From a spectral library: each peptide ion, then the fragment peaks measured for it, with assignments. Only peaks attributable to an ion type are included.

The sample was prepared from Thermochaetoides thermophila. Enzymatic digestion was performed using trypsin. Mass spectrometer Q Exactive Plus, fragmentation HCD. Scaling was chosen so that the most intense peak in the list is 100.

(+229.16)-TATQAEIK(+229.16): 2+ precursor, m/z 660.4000
230.170	100	whole tag
303.222	14	a_1
331.217	46	b_1
374.259	12	a_2
376.275	69	y_1
402.254	35	b_2
475.307	6	a_3
485.289	5	b_3-H2O
489.359	50	y_2
503.301	31	b_3
603.364	12	a_4
613.350	8	b_4-H2O
618.401	31	y_3
631.359	38	b_4
651.394	53	prec-H2O^2+
674.402	7	a_5
689.438	47	y_4
702.397	37	b_5
799.484	4	y_5-H2O
800.472	7	y_5-NH3
803.443	12	a_6
817.498	25	y_5
831.440	86	b_6
916.530	6	a_7
918.545	42	y_6
944.523	44	b_7
989.581	54	y_7
Posterior probability: 0.99

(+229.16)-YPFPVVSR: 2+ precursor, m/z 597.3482
120.081	8	immonium F
136.075	6	immonium Y
158.092	4	y_1-NH3
175.119	21	y_1
197.128	4	PV internal
230.170	60	whole tag
245.124	7	y_2-NH3
296.196	3	PVV internal
344.192	5	y_3-NH3
365.238	32	a_1
393.232	47	b_1
441.248	3	PFPV internal
490.287	3	b_2
540.313	8	y_5-NH3
557.341	14	y_5
588.342	9	prec-H2O^2+
609.358	4	a_3
637.353	28	b_3
704.411	5	y_6
783.447	3	y_7-H2O
784.438	7	y_7-NH3
801.460	100	y_7
805.483	5	a_5
833.474	19	b_5
932.542	8	b_6
1019.565	5	b_7
Posterior probability: 0.99

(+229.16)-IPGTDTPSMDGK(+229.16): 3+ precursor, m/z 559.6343
104.053	10	immonium M
157.097	14	PS-CO internal
167.081	11	PS-H2O internal
185.092	22	PS internal
217.081	4	TD internal
230.170	25	whole tag
315.258	17	a_1
343.253	71	b_1
371.155	12	PGTD internal
376.274	13	y_1
431.158	12	PSMD internal
432.227	29	y_6^2+
433.296	86	y_2
472.202	3	PGTDT internal
497.328	11	b_3
548.323	100	y_3
580.365	5	b_4-H2O
598.375	16	b_4
679.364	48	y_4
713.402	97	b_5
748.385	9	y_5-H2O
766.396	64	y_5
786.455	10	a_6
796.439	17	b_6-H2O
814.450	75	b_6
845.437	6	y_6-H2O
863.448	34	y_6
980.525	10	b_8-H2O
998.534	13	b_8
Posterior probability: 0.99

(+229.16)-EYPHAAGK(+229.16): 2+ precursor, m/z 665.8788
110.071	2	immonium H
209.103	3	HA internal
230.170	28	whole tag
235.118	7	PH internal
306.155	2	PHA internal
331.217	12	a_1
356.718	12	y_5^2+
359.212	57	b_1
376.275	7	y_1
405.244	9	y_6^2+
433.296	21	y_2
469.218	2	YPHA internal
486.775	5	y_7^2+
494.280	22	a_2
504.333	37	y_3
522.275	69	b_2
575.370	38	y_4
619.328	8	b_3
656.874	7	prec-H2O^2+
712.429	23	y_5
728.391	8	a_4
756.386	20	b_4
799.429	7	a_5
809.482	100	y_6
827.423	19	b_5
870.464	2	a_6
898.460	12	b_6
955.479	4	b_7
972.544	20	y_7
Posterior probability: 0.99

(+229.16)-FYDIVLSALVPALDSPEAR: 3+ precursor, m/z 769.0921
120.080	2	immonium F
136.075	2	immonium Y
141.102	3	PA-CO internal
169.097	6	PA internal
175.118	3	y_1
230.170	2	whole tag
246.155	5	y_2
254.149	2	LSA-H2O internal
272.158	2	LSA internal
282.180	10	PAL internal
455.225	2	y_4-NH3
472.248	3	y_4
478.244	8	y_9^2+
559.282	29	y_5
655.326	14	b_3
674.311	7	y_6
787.393	6	y_7
858.428	8	y_8
867.479	47	b_5
938.458	2	y_9-NH3
955.481	100	y_9
980.561	10	b_6
1049.586	10	b_7-H2O
1054.549	12	y_10
1067.591	6	b_7
1120.621	16	b_8-H2O
1138.627	8	b_8
1167.636	5	y_11
1251.716	9	b_9
Posterior probability: 0.99